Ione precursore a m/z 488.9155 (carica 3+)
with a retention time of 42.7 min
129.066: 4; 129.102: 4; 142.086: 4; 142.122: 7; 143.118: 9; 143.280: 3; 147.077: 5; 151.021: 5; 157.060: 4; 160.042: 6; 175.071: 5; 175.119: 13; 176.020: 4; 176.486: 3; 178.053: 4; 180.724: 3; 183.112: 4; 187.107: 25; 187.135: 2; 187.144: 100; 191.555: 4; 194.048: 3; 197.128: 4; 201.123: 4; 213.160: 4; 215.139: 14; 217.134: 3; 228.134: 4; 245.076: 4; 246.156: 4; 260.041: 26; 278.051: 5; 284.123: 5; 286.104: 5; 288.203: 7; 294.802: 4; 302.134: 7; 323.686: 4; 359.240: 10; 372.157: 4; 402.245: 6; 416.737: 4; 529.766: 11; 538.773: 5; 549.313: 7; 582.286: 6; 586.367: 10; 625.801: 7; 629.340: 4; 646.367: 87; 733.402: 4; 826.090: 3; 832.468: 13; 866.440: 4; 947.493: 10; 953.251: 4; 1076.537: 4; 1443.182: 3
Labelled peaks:
| m/z | ion |
|---|---|
| 147.08 | int(SS-CO) |
| 157.06 | int(SS-H2O) |
| 175.07 | int(SS) |
| 175.12 | y1 |
| 183.11 | int(IS-H2O) |
| 187.14 | a2 |
| 197.13 | b2-H2O |
| 201.12 | int(IS) |
| 215.14 | b2 |
| 228.13 | int(NL) |
| 245.08 | int(ED) |
| 288.20 | y2 |
| 302.13 | int(DK[Carboxymethyl]) |
| 323.69 | y5 2+ |
| 402.25 | y3 |
| 416.74 | y6 2+ |
| 529.77 | y8-H2O 2+ |
| 538.77 | y8 2+ |
| 549.31 | y4 |
| 582.29 | y9 2+ |
| 625.80 | y10 2+ |
| 629.34 | y5-NH3 |
| 646.37 | y5 |
| 832.47 | y6 |
| 947.49 | y7 |
| 1076.54 | y8 |
ID: TISSEDK[Carboxymethyl]PFNLR
Est. probability: 0.75
Alternatives: -

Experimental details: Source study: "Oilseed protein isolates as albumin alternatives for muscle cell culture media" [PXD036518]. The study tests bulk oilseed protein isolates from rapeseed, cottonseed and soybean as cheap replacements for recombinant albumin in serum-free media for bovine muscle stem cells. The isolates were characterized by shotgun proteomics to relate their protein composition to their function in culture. Conditions of this sample: organism: Glycine max; material: soybean protein isolate; extract: alkaline extraction, acid precipitation, soluble at pH 7.2, ultrafiltration 3 kDa. Proteins were proteolysed with trypsin. Precursors were fragmented using HCD; instrument: Orbitrap Exploris 480.